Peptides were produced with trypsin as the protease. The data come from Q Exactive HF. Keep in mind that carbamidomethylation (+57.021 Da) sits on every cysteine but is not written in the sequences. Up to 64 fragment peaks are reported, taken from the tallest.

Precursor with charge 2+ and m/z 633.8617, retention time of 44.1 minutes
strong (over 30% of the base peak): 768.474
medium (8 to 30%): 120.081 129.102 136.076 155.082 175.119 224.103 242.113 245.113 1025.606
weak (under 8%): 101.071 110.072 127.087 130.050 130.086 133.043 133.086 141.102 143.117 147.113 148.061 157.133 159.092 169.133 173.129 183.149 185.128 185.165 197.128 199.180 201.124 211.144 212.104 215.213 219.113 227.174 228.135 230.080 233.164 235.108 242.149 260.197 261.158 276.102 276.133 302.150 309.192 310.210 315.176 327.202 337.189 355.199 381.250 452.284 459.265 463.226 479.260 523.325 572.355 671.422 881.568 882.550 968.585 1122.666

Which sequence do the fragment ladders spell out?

The uncharged mass of the precursor at m/z 633.8617 (2+) is 1265.709 Da.

The y ladder begins at 19.018 (water plus a proton) and is read from the C-terminus:
y1 175.119: +156.101 = R
y ion 459.265: +284.146 = a gap that fits F + H, or Q + R (order open)
y ion 572.355: +113.090 = L/I
y ion 671.422: +99.067 = V
y ion 768.474: +97.052 = P
y ion 881.568: +113.094 = L/I
y ion 968.585: +87.017 = S
y ion 1025.606: +57.021 = G
y ion 1122.666: +97.060 = P
Remainder from the last y ion to MH+: 144.05 = a gap that fits G + S (order open)

Sequence with mass gaps: <gap 144.05>PGSLPVL<gap 284.146>R. Read L as L or I.

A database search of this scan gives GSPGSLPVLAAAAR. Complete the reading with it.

- GS: calculated 144.053, observed 144.05
- AAAA: calculated 284.148, observed 284.146
Total: 1265.709 Da calculated, 1265.709 Da from the precursor.

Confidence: confident, 99%
Ion assignments: 175.12 y1 | 459.27 y5 | 572.36 y6 | 671.42 y7 | 768.47 y8 | 881.57 y9 | 968.59 y10 | 1025.61 y11 | 1122.67 y12 | 242.11 b3 | 224.10 b3-H2O | 127.09 int(PG-CO) | 155.08 int(PG) | 157.13 int(LA-CO) | 169.13 int(PV-CO) | 173.13 int(SL-CO) | 183.15 int(LP-CO) | 185.13 int(LA) | 197.13 int(PV) | 201.12 int(SL) | 211.14 int(LP) | 327.20 int(LAAA) | 355.20 int(PGSL) | 381.25 int(PVLA) | 452.28 int(PVLAA) | 523.33 int(PVLAAA)